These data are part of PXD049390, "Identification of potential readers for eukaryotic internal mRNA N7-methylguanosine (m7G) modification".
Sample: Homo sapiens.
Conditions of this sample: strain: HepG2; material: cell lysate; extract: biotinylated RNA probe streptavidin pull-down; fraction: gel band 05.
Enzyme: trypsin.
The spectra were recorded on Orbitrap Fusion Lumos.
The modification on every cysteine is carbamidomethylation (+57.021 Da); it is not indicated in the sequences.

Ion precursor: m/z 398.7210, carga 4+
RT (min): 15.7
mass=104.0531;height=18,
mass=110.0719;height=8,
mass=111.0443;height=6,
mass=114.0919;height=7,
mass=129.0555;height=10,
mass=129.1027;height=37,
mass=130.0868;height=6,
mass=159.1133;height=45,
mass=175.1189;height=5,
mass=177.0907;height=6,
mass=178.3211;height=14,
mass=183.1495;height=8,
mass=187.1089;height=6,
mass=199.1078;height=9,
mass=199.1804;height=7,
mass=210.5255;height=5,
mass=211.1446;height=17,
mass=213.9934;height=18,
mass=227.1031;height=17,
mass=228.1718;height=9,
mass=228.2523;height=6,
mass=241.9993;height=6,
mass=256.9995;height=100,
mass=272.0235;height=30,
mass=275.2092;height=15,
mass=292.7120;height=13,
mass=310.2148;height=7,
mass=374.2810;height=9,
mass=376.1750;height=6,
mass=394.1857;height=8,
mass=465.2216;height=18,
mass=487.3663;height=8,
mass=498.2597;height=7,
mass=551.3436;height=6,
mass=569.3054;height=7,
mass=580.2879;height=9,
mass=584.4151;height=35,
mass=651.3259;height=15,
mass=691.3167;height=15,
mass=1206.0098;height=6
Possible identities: {"SVAHGQAPEMPLVKK": "99%"}
Calculated monoisotopic mass: 1590.8552 Da; Precursor mass error: -0.2 ppm; Cleavages seen: 7 of 14; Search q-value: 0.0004; Protein match: Lysine-rich nucleolar protein 1 (KNOP1, Q1ED39); Location: 52-66; Neutral mass: 1590.855 Da
Peak assignments: 104.0531 -> immonium M; 110.0719 -> immonium H; 129.1027 -> y(1)-H2O+; 130.0868 -> y(1)-NH3+; 159.1133 -> a(2)+; 187.1089 -> b(2)+; 275.2092 -> y(2)+; 292.7120 -> y(5)++; 310.2148 -> int(PLV); 374.2810 -> y(3)+; 394.1857 -> int(AHGQ); 487.3663 -> y(4)+; 580.2879 -> b(6)+; 584.4151 -> y(5)+; 651.3259 -> b(7)+